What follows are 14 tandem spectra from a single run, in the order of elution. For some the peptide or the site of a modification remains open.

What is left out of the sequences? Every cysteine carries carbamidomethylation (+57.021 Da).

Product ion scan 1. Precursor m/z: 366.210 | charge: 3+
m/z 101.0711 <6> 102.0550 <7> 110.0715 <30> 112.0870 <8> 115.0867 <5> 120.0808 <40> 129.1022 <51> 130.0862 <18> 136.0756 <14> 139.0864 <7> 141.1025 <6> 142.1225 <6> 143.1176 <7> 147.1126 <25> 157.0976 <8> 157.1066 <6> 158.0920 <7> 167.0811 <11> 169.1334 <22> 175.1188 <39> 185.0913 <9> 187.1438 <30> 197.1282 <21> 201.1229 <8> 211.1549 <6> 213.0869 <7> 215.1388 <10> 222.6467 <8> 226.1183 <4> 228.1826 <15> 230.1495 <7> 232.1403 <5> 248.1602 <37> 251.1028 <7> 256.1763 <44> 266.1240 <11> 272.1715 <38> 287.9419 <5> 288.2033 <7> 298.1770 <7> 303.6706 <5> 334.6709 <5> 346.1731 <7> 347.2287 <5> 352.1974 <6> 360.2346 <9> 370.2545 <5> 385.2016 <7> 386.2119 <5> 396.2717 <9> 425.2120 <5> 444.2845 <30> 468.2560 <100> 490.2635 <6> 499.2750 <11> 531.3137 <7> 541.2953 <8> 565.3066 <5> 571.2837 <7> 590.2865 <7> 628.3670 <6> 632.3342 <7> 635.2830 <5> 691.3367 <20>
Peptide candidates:
- RVPDPSPVTK with an M+1 precursor (confidence 99%)
Modified residues: none
Elemental formula: C48H82N14O15
Theoretical neutral mass: 1094.6084 Da
Share of listed intensity explained: 47%
Source protein: Beta/gamma crystallin domain-containing protein 1 (CRYBG1, Q9Y4K1)
Residues whose order the peaks leave open: R1-V2, P3-D4
Annotated peaks:
- 468.2560: b4
- 129.1022: y1-H2O
- 256.1763: b2
- 120.0808: b2-NH3^2
- 248.1602: y2
- 444.2845: y4
- 147.1126: y1
- 130.0862: y1-NH3
- 228.1826: a2
- 222.6467: y4^2
- 112.0870: immonium R-NH3
- 298.1770: internal PVT
- 531.3137: y5
- 230.1495: y2-H2O
- 628.3670: y6
- 347.2287: y3
- 565.3066: b5
- 226.1183: b4-NH3^2

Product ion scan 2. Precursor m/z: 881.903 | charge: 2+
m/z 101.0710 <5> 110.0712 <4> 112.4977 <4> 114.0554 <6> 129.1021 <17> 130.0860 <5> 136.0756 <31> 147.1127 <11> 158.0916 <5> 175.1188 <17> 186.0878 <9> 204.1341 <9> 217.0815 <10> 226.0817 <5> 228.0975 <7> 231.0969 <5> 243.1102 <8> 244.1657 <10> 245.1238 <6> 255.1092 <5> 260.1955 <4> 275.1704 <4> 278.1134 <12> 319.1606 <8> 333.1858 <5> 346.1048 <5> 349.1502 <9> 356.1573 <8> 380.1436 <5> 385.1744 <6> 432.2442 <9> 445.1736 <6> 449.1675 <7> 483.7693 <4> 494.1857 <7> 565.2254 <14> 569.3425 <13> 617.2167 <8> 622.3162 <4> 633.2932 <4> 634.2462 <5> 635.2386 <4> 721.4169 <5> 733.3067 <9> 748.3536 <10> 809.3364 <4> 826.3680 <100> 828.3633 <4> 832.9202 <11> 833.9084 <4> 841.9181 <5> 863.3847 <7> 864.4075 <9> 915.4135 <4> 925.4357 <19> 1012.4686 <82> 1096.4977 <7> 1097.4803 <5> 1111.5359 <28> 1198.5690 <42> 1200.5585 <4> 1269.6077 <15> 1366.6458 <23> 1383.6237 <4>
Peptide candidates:
- TDYNASVSVPD[Dehydrated]SSGPER (confidence 40%)
- TDYNASVSVPDSSGPE[Dehydrated]R (confidence 15%)
- TDYNASVSVPDS[Dehydrated]SGPER (confidence 15%)
- TDYNASVSVPDSS[Dehydrated]GPER (confidence 15%)
- something unlisted (confidence 15%)
Source protein: Heterogeneous nuclear ribonucleoprotein K (HNRNPK, P61978)
Annotated peaks for the leading candidate:
- 826.3680: y8
- 1012.4686: y10
- 1198.5690: y12
- 136.0756: immonium Y
- 1111.5359: y11
- 925.4357: y9
- 175.1188: y1
- 1269.6077: y13
- 565.2254: b5
- 278.1134: internal YN
- 217.0815: b2
- 186.0878: internal NA
- 349.1502: internal YNA
- 494.1857: b4
- 158.0916: y1-NH3
- 380.1436: b3
- 634.2462: b6-H2O
- 809.3364: y8-NH3

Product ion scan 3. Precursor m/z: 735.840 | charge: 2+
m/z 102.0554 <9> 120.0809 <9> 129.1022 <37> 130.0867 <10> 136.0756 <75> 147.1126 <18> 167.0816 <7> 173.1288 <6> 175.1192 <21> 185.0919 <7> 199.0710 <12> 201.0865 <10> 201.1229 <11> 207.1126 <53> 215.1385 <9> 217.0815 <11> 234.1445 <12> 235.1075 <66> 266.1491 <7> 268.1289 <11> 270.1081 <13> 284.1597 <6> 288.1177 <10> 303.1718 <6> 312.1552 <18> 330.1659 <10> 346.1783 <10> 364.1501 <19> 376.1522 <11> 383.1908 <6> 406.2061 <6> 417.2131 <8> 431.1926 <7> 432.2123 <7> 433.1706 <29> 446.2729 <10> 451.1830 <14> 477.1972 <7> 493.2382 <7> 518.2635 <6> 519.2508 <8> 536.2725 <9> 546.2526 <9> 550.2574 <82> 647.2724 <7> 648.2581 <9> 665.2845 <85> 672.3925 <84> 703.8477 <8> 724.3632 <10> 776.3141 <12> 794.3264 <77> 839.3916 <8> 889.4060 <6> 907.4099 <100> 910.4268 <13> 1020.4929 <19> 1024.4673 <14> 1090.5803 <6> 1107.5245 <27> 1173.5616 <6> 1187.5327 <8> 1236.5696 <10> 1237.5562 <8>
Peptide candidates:
- YAESILEN[Deamidated]GSSSGR (confidence 99%)
Modified residues: deamidation on N8
Elemental formula: C60H95N17O26
Theoretical neutral mass: 1469.6634 Da
Share of listed intensity explained: 68%
Source protein: Probable E3 ubiquitin-protein ligase HECTD4 (HECTD4, Q9Y4D8)
Residues whose order the peaks leave open: Y1-A2, S11-G13
Annotated peaks:
- 907.4099: y9
- 665.2845: y7
- 550.2574: y6
- 794.3264: y8
- 136.0756: immonium Y
- 235.1075: b2
- 207.1126: a2
- 433.1706: b4-H2O
- 1107.5245: y11
- 175.1192: y1
- 1020.4929: y10
- 364.1501: b3
- 312.1552: internal ESI-H2O
- 451.1830: b4
- 270.1081: internal AES-H2O
- 199.0710: internal ES-H2O
- 776.3141: y8-H2O
- 217.0815: internal ES
- 201.1229: internal SI
- 330.1659: internal ESI
- 1236.5696: y12
- 288.1177: internal AES
- 201.0865: internal AE
- 648.2581: y7-NH3
- 102.0554: immonium E
- 546.2526: b5-H2O
- 493.2382: y5
- 647.2724: y7-H2O
- 889.4060: y9-H2O
- 173.1288: internal SI-CO
- 406.2061: y4

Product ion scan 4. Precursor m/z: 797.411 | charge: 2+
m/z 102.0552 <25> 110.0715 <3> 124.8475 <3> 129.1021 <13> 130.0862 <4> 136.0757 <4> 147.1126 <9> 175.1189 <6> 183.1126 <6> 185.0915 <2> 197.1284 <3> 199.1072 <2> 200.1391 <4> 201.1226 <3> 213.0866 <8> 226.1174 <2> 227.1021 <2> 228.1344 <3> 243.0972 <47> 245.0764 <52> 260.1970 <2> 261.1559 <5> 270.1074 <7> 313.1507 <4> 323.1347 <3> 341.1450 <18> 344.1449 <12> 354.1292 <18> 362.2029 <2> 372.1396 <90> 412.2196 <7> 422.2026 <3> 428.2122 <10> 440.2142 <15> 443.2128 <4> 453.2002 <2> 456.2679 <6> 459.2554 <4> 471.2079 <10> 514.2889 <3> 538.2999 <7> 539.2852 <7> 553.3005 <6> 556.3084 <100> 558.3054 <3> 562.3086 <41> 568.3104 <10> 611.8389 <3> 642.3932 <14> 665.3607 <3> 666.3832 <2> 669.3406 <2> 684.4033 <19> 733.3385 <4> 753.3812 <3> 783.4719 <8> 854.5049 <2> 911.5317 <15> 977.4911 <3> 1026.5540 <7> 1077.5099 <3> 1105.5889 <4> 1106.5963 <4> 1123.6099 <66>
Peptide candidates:
- [Formyl]-VDEVPDGAVKPPTNK (confidence 85%)
- something unlisted (confidence 15%)
Modified residues: formylation on the N-terminus
Elemental formula: C69H112N18O25
Theoretical neutral mass: 1592.8046 Da
Share of listed intensity explained: 87%
Source protein: PC4 and SFRS1-interacting protein (PSIP1, O75475)
Residues whose order the peaks leave open: V1-D2
Annotated peaks:
- 556.3084: y5
- 372.1396: b3
- 1123.6099: y11
- 245.0764: internal DE
- 243.0972: b2
- 562.3086: y11^2
- 102.0552: immonium E
- 684.4033: y6
- 341.1450: internal PDGA
- 354.1292: b3-H2O
- 440.2142: internal PDGAV
- 911.5317: y9
- 129.1021: y1-H2O
- 344.1449: a3
- 568.3104: internal PDGAVK
- 471.2079: b4
- 147.1126: y1
- 783.4719: y7
- 213.0866: internal PD
- 539.2852: y5-NH3
- 270.1074: internal PDG
- 538.2999: y5-H2O
- 1026.5540: y10
- 553.3005: y11-H2O^2
- 456.2679: y9^2
- 261.1559: y2
- 1106.5963: y11-H2O+i
- 459.2554: y4
- 443.2128: a4
- 313.1507: internal PTN
- 130.0862: y1-NH3
- 1105.5889: y11-H2O
- 197.1284: internal VP
- 611.8389: y12^2
- 228.1344: internal GAV
- 854.5049: y8
- 199.1072: internal PT
- 185.0915: internal PD-CO
- 362.2029: y3
- 453.2002: b4-H2O

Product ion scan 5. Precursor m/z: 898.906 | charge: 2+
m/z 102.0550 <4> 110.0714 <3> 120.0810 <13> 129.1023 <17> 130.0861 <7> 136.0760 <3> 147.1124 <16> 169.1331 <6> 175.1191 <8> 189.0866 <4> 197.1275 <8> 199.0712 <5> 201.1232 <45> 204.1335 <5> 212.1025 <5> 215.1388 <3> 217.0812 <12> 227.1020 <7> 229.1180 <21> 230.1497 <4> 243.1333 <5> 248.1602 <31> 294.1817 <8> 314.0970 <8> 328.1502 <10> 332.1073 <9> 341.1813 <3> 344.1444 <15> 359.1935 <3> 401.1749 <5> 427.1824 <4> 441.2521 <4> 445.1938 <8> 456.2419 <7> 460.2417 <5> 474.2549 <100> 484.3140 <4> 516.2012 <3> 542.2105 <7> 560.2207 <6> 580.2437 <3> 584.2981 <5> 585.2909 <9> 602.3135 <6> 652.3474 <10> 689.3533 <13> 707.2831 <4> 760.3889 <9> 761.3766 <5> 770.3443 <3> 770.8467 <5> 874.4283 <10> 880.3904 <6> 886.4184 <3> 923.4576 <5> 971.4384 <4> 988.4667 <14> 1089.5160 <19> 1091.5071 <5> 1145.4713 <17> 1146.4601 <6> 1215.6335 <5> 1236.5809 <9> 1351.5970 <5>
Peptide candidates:
- DLDTDFTNNASQPETK with an M+1 precursor (confidence 99%)
Modified residues: none
Elemental formula: C74H114N20O32
Theoretical neutral mass: 1794.7908 Da
Share of listed intensity explained: 76%
Source protein: Carboxypeptidase D (CPD, O75976)
Residues whose order the peaks leave open: D1-L2, P13-E14
Annotated peaks:
- 474.2549: y4
- 201.1232: a2
- 248.1602: y2
- 229.1180: b2
- 1089.5160: y10
- 129.1023: y1-H2O
- 147.1124: y1
- 344.1444: b3
- 988.4667: y9
- 120.0810: immonium F
- 689.3533: y6
- 217.0812: internal DT
- 874.4283: y8
- 328.1502: internal PET
- 760.3889: y7
- 585.2909: y5-NH3
- 1236.5809: y11
- 332.1073: internal DTD
- 445.1938: b4
- 314.0970: internal DTD-H2O
- 130.0861: y1-NH3
- 456.2419: y4-H2O
- 227.1020: internal PE
- 542.2105: b5-H2O
- 602.3135: y5
- 560.2207: b5
- 199.0712: internal DT-H2O
- 1351.5970: y12
- 584.2981: y5-H2O
- 401.1749: internal TNNA
- 971.4384: y9-NH3
- 230.1497: y2-H2O
- 102.0550: immonium E
- 189.0866: internal DT-CO
- 707.2831: b6
- 427.1824: b4-H2O
- 359.1935: y3-H2O

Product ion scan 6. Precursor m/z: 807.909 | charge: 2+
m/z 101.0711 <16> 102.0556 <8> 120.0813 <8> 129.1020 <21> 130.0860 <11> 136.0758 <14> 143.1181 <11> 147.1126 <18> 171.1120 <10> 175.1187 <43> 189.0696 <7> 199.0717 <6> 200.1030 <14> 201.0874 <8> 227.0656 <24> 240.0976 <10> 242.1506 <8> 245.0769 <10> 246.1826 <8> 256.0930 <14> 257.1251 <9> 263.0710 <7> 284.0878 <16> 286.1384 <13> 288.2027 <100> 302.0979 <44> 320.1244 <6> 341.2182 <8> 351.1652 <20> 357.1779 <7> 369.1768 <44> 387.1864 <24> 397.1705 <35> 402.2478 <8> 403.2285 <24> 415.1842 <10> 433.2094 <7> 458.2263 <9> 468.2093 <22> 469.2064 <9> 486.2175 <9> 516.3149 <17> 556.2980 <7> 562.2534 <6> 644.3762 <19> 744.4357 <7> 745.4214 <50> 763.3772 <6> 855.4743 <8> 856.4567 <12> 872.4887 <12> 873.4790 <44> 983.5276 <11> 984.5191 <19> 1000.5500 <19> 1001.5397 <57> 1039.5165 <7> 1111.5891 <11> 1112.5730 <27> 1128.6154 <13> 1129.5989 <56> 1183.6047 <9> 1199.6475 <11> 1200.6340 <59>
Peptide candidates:
- EDGLAQQQTQLN[Deamidated]LR (confidence 99%)
Modified residues: deamidation on N12
Elemental formula: C66H111N21O26
Theoretical neutral mass: 1613.8009 Da
Share of listed intensity explained: 73%
Source protein: Fatty acid synthase (FASN, P49327)
Residues whose order the peaks leave open: E1-D2
Annotated peaks:
- 288.2027: y2
- 1200.6340: y10
- 1001.5397: y8
- 1129.5989: y9
- 745.4214: y6
- 302.0979: b3
- 873.4790: y7
- 175.1187: y1
- 397.1705: b4-H2O
- 1112.5730: y9-NH3
- 403.2285: y3
- 227.0656: b2-H2O
- 387.1864: a4
- 468.2093: b5-H2O
- 644.3762: y5
- 984.5191: y8-NH3
- 516.3149: y4
- 101.0711: immonium Q
- 284.0878: b3-H2O
- 200.1030: internal AQ
- 286.1384: internal DGL
- 856.4567: y7-NH3
- 1111.5891: y9-H2O
- 143.1181: internal GL-CO
- 983.5276: y8-H2O
- 415.1842: b4
- 171.1120: internal GL
- 245.0769: b2
- 486.2175: b5
- 458.2263: a5
- 1183.6047: y10-NH3
- 257.1251: internal QQ
- 855.4743: y7-H2O
- 102.0556: a1
- 242.1506: internal QL
- 556.2980: y9-H2O^2
- 357.1779: internal QLN[Deamidated]

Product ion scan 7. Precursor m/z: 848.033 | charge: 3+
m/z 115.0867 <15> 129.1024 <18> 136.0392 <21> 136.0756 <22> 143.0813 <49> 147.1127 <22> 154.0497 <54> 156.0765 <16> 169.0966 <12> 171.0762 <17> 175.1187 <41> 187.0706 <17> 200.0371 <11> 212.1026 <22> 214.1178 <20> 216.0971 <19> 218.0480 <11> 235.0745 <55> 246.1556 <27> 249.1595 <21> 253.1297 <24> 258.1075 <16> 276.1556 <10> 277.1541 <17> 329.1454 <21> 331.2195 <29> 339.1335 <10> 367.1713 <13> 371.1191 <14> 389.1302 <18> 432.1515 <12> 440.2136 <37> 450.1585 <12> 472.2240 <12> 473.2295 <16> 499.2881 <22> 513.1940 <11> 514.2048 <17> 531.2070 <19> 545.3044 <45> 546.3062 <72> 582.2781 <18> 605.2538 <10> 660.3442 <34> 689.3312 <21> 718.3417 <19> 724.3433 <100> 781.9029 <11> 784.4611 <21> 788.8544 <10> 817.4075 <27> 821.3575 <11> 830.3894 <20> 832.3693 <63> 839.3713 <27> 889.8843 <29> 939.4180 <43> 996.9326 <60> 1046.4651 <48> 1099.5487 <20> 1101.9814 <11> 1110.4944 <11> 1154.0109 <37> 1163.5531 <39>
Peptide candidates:
- SM[Oxidation]SQVDVDSGIENMEVDENDRR with an M+1 precursor (confidence 99%)
Modified residues: oxidation on M2
Elemental formula: C98H161N31O44S2
Theoretical neutral mass: 2540.0755 Da
Share of listed intensity explained: 31%
Source protein: Ubiquitin conjugation factor E4 B (UBE4B, O95155)
Residues whose order the peaks leave open: S1-M2, G10-D17, E18-D20
Annotated peaks:
- 832.3693: y14^2
- 996.9326: y17^2
- 235.0745: b2
- 1046.4651: y18^2
- 939.4180: y16^2
- 175.1187: y1
- 1154.0109: y20^2
- 331.2195: y2
- 889.8843: y15^2
- 689.3312: y5
- 171.0762: b2-CH4SO
- 258.1075: b3-CH4SO
- 432.1515: b4-H2O
- 1101.9814: y19-NH3^2
- 1110.4944: y19^2
- 788.8544: y13^2

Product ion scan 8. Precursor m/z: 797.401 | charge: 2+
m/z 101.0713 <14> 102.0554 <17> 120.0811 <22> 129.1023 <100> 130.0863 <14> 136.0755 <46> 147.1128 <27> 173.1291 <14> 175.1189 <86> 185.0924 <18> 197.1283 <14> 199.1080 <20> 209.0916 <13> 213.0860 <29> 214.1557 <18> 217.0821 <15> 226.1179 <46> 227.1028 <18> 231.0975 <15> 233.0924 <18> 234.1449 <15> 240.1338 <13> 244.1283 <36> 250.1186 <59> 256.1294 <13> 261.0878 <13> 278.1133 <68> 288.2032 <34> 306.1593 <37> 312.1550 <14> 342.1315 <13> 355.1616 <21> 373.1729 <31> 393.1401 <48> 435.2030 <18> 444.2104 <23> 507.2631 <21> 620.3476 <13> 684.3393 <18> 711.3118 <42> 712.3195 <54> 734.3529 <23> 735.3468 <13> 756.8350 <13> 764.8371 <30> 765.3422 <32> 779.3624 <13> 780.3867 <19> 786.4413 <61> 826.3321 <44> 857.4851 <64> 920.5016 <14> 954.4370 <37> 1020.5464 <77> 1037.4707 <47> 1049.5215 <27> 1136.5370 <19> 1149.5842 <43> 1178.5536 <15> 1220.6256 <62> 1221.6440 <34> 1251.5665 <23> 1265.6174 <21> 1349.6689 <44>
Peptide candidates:
- DKEAEYAGQLAELR with an M+1 precursor (confidence 99%)
Modified residues: none
Elemental formula: C68H109N19O25
Theoretical neutral mass: 1591.7842 Da
Share of listed intensity explained: 37%
Source protein: Ski-like protein (SKIL, P12757)
Residues whose order the peaks leave open: D1-K2, G8-E12
Annotated peaks:
- 175.1189: y1
- 1020.5464: y9
- 857.4851: y8
- 1220.6256: y11
- 786.4413: y7
- 226.1179: b2-H2O
- 136.0755: immonium Y
- 1349.6689: y12
- 1149.5842: y10
- 244.1283: b2
- 288.2032: y2
- 373.1729: b3
- 444.2104: b4
- 355.1616: b3-H2O
- 227.1028: b2-NH3
- 102.0554: immonium E
- 101.0713: immonium Q

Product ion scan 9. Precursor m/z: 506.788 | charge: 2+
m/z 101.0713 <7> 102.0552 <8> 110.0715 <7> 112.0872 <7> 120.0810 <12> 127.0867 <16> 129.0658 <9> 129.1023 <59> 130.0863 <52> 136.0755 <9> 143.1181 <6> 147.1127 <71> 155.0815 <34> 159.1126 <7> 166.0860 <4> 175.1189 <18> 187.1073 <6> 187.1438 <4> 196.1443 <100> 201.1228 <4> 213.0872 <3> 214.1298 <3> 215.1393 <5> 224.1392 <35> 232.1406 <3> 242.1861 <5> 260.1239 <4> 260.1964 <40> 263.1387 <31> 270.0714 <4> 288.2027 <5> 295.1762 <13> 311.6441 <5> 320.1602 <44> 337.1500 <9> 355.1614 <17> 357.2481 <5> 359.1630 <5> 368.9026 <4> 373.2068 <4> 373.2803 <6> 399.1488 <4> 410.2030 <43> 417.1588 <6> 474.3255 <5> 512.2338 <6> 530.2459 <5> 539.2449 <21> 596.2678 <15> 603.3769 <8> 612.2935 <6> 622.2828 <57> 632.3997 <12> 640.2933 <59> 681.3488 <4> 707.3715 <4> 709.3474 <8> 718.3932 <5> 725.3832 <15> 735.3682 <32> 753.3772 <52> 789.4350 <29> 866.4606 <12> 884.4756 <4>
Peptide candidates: none found

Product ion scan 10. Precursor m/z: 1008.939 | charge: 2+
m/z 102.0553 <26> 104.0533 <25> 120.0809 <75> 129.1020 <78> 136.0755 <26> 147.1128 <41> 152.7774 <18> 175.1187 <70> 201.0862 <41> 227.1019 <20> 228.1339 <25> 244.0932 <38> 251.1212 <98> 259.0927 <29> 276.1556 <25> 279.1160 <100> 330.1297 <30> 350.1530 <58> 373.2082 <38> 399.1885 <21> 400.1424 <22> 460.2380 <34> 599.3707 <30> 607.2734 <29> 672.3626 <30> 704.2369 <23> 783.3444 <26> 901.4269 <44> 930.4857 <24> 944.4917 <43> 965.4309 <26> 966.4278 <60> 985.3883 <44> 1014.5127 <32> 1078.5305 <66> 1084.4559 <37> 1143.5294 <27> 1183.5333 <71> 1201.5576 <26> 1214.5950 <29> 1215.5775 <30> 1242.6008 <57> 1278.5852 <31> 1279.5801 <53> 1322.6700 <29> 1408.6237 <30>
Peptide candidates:
- MFAEEEAELTQEM[Oxidation]SPEK with an M+2 precursor (confidence 99%)
Modified residues: oxidation on M13
Elemental formula: C84H131N19O34S2
Theoretical neutral mass: 2013.8547 Da
Share of listed intensity explained: 51%
Source protein: Nucleotide exchange factor SIL1 (SIL1, Q9H173)
Residues whose order the peaks leave open: M1-F2, A7-L9, T10-E12
Annotated peaks:
- 279.1160: b2
- 251.1212: a2
- 129.1020: y1-H2O
- 120.0809: immonium F
- 966.4278: y8+i
- 350.1530: b3
- 1279.5801: y11+i
- 901.4269: y8-CH4SO
- 147.1128: y1
- 373.2082: y3
- 460.2380: y4
- 1014.5127: y9-CH4SO
- 1278.5852: y11
- 330.1297: internal AEE
- 607.2734: y5
- 1214.5950: y11-CH4SO
- 965.4309: y8
- 102.0553: immonium E
- 104.0533: immonium M
- 276.1556: y2

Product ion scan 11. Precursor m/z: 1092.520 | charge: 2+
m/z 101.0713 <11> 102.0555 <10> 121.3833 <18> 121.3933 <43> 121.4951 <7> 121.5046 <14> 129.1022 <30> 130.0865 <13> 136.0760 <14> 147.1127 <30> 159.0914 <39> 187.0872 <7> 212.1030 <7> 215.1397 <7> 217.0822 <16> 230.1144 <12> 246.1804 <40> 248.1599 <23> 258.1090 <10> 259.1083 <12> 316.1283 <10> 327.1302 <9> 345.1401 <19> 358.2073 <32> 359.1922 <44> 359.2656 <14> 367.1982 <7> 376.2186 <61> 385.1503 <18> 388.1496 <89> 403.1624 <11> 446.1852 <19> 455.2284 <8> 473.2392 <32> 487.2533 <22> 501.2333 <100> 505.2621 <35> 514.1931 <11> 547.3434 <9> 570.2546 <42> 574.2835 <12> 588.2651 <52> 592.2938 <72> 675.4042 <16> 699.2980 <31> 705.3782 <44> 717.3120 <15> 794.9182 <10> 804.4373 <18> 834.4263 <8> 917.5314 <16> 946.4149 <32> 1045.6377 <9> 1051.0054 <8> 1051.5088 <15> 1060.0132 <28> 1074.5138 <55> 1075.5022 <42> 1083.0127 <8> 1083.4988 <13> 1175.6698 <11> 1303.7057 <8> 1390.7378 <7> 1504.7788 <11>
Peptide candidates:
- ESWEM[Oxidation]NSEEKLEQSTIVK with an M+1 precursor (confidence 99%)
Modified residues: oxidation on M5
Elemental formula: C92H147N23O36S
Theoretical neutral mass: 2182.0100 Da
Share of listed intensity explained: 29%
Source protein: Peptidyl-prolyl cis-trans isomerase FKBP4 (FKBP4, Q02790)
Residues whose order the peaks leave open: E1-S2, E4-M5, S14-T15
Annotated peaks:
- 246.1804: y2
- 159.0914: immonium W
- 129.1022: y1-H2O
- 147.1127: y1
- 1060.0132: precursor-CH4SO^2
- 345.1401: internal EQS
- 446.1852: internal EQST
- 804.4373: y7
- 385.1503: b3-H2O
- 917.5314: y8
- 675.4042: y6
- 217.0822: b2
- 359.2656: y3
- 130.0865: y1-NH3
- 1083.4988: precursor-NH3^2
- 403.1624: b3
- 1504.7788: y13
- 101.0713: immonium Q
- 514.1931: b4-H2O
- 102.0555: a1
- 547.3434: y5
- 327.1302: internal EQS-H2O
- 1045.6377: y9
- 1303.7057: y11
- 1083.0127: precursor-H2O^2
- 1390.7378: y12

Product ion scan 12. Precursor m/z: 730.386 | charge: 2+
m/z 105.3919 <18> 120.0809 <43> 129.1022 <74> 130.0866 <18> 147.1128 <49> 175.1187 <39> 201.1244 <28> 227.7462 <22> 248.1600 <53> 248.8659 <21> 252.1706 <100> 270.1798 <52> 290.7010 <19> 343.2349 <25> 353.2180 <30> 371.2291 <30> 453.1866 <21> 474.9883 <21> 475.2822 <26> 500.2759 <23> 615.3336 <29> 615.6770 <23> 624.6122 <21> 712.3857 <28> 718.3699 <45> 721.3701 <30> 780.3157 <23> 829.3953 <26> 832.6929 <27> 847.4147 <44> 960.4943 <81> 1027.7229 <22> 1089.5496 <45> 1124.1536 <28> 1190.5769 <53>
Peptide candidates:
- [Formyl]-KLTELENELNTK (confidence 60%)
- K[Formyl]LTELENELNTK (confidence 25%)
Source protein: Afadin (AFDN, P55196)
Annotated peaks for the leading candidate:
- 252.1706: b2-H2O
- 960.4943: y8
- 129.1022: a1
- 248.1600: y2
- 1190.5769: y10
- 270.1798: b2
- 147.1128: y1
- 718.3699: y6
- 1089.5496: y9
- 847.4147: y7
- 353.2180: b3-H2O
- 371.2291: b3
- 721.3701: precursor-H2O^2
- 829.3953: y7-H2O
- 475.2822: y4
- 343.2349: a3
- 500.2759: b4
- 130.0866: y1-NH3

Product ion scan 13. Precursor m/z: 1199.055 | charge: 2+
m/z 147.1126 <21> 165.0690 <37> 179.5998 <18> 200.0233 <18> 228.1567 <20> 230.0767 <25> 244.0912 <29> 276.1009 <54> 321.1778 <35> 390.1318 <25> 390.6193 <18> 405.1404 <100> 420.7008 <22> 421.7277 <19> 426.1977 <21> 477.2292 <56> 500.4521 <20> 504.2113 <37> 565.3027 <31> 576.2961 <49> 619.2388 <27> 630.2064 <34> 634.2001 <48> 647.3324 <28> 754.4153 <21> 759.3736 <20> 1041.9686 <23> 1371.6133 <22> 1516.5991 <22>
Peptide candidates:
- M[Oxidation]QEVDFLEQNEELQAVDSQK with an M+1 precursor (confidence 90%)
Modified residues: oxidation on M1
Elemental formula: C100H158N26O40S
Theoretical neutral mass: 2395.0849 Da
Share of listed intensity explained: 45%
Source protein: Zinc finger protein 644 (ZNF644, Q9H582)
Residues whose order the peaks leave open: M1-Q2, F6-Q14, D17-Q19
Annotated peaks:
- 405.1404: b3
- 477.2292: y4
- 276.1009: b2
- 576.2961: y5
- 504.2113: b4
- 244.0912: internal NE
- 647.3324: y6
- 619.2388: b5
- 147.1126: y1

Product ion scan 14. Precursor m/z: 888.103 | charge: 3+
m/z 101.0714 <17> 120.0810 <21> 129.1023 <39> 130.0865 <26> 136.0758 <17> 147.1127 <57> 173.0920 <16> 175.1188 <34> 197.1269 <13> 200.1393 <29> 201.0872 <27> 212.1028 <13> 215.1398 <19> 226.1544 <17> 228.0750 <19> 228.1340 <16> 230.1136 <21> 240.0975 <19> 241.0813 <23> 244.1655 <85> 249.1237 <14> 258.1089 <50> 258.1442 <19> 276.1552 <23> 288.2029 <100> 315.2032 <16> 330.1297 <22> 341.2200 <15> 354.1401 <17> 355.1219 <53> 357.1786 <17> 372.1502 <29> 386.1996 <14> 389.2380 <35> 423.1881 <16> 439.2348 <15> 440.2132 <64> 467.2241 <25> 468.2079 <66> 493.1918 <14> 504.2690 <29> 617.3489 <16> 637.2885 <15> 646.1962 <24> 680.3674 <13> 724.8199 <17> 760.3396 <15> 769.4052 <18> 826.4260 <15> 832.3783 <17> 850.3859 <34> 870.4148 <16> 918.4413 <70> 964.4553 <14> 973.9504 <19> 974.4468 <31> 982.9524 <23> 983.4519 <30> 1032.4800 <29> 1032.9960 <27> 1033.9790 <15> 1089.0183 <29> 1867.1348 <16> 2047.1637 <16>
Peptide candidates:
- QENILVEPDTDEQRDYVIDLEK with an M+1 precursor (confidence 99%)
Modified residues: none
Elemental formula: C114H181N29O44
Theoretical neutral mass: 2660.2817 Da
Share of listed intensity explained: 54%
Source protein: DNA replication complex GINS protein SLD5 (GINS4, Q9BRT9)
Residues whose order the peaks leave open: Q1-E2, P8-V17
Annotated peaks:
- 918.4413: y15^2
- 468.2079: b4-NH3
- 147.1127: y1
- 355.1219: b3-NH3
- 258.1089: b2
- 129.1023: y1-H2O
- 389.2380: y3
- 974.4468: y16-NH3^2
- 983.4519: y16^2+i
- 504.2690: y4
- 372.1502: b3
- 1089.0183: y18^2
- 200.1393: internal NI-CO
- 1032.4800: y17^2
- 130.0865: y1-NH3
- 467.2241: b4-H2O
- 276.1552: y2
- 241.0813: b2-NH3
- 982.9524: y16^2
- 230.1136: a2
- 973.9504: y16-H2O^2
- 258.1442: y2-H2O
- 240.0975: b2-H2O
- 354.1401: b3-H2O
- 101.0714: a1
- 136.0758: immonium Y
- 357.1786: internal ENI
- 617.3489: y5
- 228.1340: internal NI
- 826.4260: b7
- 341.2200: internal NIL
- 680.3674: b6-NH3

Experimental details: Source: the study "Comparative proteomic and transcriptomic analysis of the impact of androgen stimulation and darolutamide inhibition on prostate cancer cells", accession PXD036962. The origin of the sample is Homo sapiens. The peptides result from digestion with trypsin. Acquisition details: instrument Q Exactive Plus, fragmentation HCD.